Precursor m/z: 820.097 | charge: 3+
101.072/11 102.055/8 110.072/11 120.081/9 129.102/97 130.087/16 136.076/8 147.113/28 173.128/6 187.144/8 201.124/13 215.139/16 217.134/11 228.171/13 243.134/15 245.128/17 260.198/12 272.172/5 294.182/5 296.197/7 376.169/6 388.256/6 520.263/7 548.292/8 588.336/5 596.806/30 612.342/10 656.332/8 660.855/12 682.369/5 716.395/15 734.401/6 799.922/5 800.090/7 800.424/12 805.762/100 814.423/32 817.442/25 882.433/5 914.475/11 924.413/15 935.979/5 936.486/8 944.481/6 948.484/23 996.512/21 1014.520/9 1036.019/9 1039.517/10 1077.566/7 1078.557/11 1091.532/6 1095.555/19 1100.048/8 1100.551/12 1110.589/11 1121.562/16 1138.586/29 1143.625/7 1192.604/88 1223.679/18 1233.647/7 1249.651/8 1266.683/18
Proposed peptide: LEEQRPER(+0.98)VKPFMTGAAEQIK
How sure: 90%
Next best: LEEQ(+0.98)RPERVKPFMTGAAEQIK (5%)
Localization is not certain.
Calculated mass: 2457.2686 Da; Bonds covered: 14 of 20; Source protein: Translationally-controlled tumor protein (TPT1, P13693); Position in protein: 103-123; Precursor neutral mass: 2457.269 Da
Ion assignments, assuming the first: 101.072 (imm Q); 102.055 (imm E); 120.081 (imm F); 129.102 (y1-H2O+); 130.087 (y1-NH3+); 147.113 (y1+); 215.139 (a2+); 217.134 (internal PF-CO); 228.171 (internal VK); 243.134 (b2+); 245.128 (internal PF); 260.198 (y2+); 376.169 (internal PFM); 388.256 (y3+); 520.263 (b8++); 588.336 (y5+); 596.806 (y11++); 656.332 (b5+); 660.855 (y12++); 682.369 (b11++); 716.395 (y7+); 814.423 (p-NH3+++); 817.442 (y8+); 882.433 (b7+); 935.979 (b16++); 936.486 (b16++ isotope); 948.484 (y9+); 1036.019 (b18++); 1039.517 (b8+); 1091.532 (b19-NH3++); 1095.555 (y10+); 1100.048 (b19++); 1100.551 (b19++ isotope); 1110.589 (a9+); 1121.562 (b9-NH3+); 1138.586 (b9+); 1192.604 (y11+); 1249.651 (b10-NH3+); 1266.683 (b10+)

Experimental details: Sample: Homo sapiens. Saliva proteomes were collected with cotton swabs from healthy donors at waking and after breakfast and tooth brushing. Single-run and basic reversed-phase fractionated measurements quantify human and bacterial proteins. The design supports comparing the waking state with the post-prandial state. Conditions of this sample: material: saliva; clinical group: healthy; fraction: 3. The proteins had been digested by trypsin. Spectra were acquired by HCD fragmentation.